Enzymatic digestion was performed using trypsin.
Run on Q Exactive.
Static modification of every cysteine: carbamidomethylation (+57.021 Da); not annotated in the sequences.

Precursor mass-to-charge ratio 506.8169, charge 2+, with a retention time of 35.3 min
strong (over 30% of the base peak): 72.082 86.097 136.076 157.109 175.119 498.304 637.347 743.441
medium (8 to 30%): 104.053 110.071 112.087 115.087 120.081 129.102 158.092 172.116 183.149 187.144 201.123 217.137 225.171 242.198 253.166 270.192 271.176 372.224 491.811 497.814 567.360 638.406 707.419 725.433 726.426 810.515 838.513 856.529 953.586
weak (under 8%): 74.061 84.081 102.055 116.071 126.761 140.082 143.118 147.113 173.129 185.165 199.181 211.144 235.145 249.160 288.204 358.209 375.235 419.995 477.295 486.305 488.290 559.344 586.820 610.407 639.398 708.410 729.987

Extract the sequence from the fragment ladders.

With m/z 506.8169 and charge 2+, the precursor has a neutral mass of 1011.619 Da.

y series, read from the C-terminus, beginning at water plus a proton (19.018):
y1 175.119: +156.101 = R
y2 288.204: +113.085 = L/I
y3 375.235: +87.031 = S
y? 743.441: +368.206 = an unread stretch
y? 856.529: +113.088 = L/I
Last y ion to MH+: 156.10 = R

b ladder (N-terminus first), start = proton (1.007):
b2 270.192: +269.185 = a gap (could be L/I + R, in either order)
b? 567.360: +297.168 = an unread stretch
b? 638.406: +71.046 = A
b? 725.433: +87.027 = S
b? 838.513: +113.080 = L/I
Final b -> MH+ less water: 156.10 = R

What the steps support is RL{297.168}ASLR; they leave the rest open. L = Leu or Ile.

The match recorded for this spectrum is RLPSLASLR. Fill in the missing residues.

- PSL: calculated 297.169, observed 297.168
Its calculated mass is 1011.619 Da, and the precursor gives 1011.619.

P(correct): 99%
Labelled peaks:
86.097  imm(L/I)
112.087  imm(R-NH3)
157.109  y1-H2O+
158.092  y1-NH3+
173.129  internal-SL-CO
175.119  y1+
183.149  internal-LP-CO
201.123  internal-SL
211.144  internal-LP
242.198  a2+
253.166  b2-NH3+
270.192  b2+
271.176  y2-NH3+
288.204  y2+
358.209  y3-NH3+
372.224  y7++
375.235  y3+
497.814  precursor-H2O++
498.304  precursor-NH3++
567.360  b5+
610.407  a6+
638.406  b6+
707.419  b7-H2O+
708.410  b7-NH3+
725.433  b7+
743.441  y7+
810.515  a8+
838.513  b8+
856.529  y8+